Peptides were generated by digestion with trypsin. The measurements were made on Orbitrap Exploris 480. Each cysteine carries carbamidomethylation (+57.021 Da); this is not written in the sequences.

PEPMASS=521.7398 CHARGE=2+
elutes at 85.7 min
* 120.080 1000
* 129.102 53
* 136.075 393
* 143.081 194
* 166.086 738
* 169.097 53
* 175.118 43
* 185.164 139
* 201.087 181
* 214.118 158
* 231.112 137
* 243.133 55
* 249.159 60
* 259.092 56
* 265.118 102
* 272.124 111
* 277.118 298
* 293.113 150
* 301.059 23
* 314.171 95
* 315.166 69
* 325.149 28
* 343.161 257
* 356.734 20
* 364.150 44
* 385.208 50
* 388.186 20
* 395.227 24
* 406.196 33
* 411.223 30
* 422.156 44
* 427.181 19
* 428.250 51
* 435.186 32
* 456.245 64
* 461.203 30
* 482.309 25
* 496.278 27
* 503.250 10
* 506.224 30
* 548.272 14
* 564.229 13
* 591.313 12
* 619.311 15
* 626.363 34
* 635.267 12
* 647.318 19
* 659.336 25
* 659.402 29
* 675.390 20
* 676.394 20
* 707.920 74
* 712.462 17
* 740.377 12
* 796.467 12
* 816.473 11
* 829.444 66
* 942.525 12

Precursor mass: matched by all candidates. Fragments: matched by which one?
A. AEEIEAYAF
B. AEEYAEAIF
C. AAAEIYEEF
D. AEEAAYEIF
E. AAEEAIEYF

It's C: AAAEIYEEF. The counts of b and y ions that match are 2 for A, 3 for B, 6 for C, 3 for D and 3 for E.

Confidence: 99%
Annotation: {"y1": 166.086, "b2": 143.081, "b3": 214.118, "b4": 343.161, "b5": 456.245, "b6": 619.311, "y2-H2O": 277.118, "b4-H2O": 325.149, "a4": 315.166, "a5": 428.250, "a6": 591.313, "internal AE": 201.087, "internal EI": 243.133, "internal EE": 259.092, "internal YE-CO": 265.118, "internal AAE": 272.124, "internal YE": 293.113, "internal AEI": 314.171, "internal AAEI": 385.208, "internal EIY-H2O": 388.186, "internal EIY": 406.196, "internal YEE": 422.156, "imm. F": 120.080, "imm. Y": 136.075}